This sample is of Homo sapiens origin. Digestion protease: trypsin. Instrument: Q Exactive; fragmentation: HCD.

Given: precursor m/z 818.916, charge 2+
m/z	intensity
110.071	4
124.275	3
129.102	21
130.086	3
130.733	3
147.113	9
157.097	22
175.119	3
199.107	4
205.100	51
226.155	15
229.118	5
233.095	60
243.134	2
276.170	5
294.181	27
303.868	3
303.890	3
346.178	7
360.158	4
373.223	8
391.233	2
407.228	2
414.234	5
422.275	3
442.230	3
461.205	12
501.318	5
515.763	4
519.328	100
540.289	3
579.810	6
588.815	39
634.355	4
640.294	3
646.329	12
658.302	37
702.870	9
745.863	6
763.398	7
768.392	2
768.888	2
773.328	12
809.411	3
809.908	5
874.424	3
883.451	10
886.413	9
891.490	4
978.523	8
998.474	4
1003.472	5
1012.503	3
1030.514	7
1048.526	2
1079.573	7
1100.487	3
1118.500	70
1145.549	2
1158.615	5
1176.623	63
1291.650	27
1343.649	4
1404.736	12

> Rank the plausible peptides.
TMIDPTSKEDPKFK
P(correct): 99%

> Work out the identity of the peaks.
147.11 y1; 294.18 y2; 422.28 y3; 519.33 y4; 634.36 y5; 763.40 y6; 891.49 y7; 978.52 y8; 1079.57 y9; 540.29 y9 2+; 1176.62 y10; 588.82 y10 2+; 1291.65 y11; 646.33 y11 2+; 1404.74 y12; 702.87 y12 2+; 768.39 y13 2+; 233.10 b2; 346.18 b3; 461.21 b4; 874.42 b8; 1003.47 b9; 1118.50 b10; 1343.65 b12; 745.86 b13 2+; 129.10 y1-H2O; 130.09 y1-NH3; 276.17 y2-H2O; 501.32 y4-H2O; 1158.62 y10-H2O; 579.81 y10-H2O 2+; 1100.49 b10-H2O; 205.10 a2; 809.91 parent-H2O 2+; 199.11 int PT; 226.16 int PK; 229.12 int ID; 360.16 int MID; 373.22 int PKF; 414.23 int PTSK; 658.30 int PTSKED; 768.89 y13 2+ 13C

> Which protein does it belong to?
Beta-parvin (PARVB, Q9HBI1), residues 74 to 87.

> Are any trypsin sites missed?
2 (after K8 and K12).

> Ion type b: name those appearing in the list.
b2, b3, b4, b8, b9, b10, b12 and b13.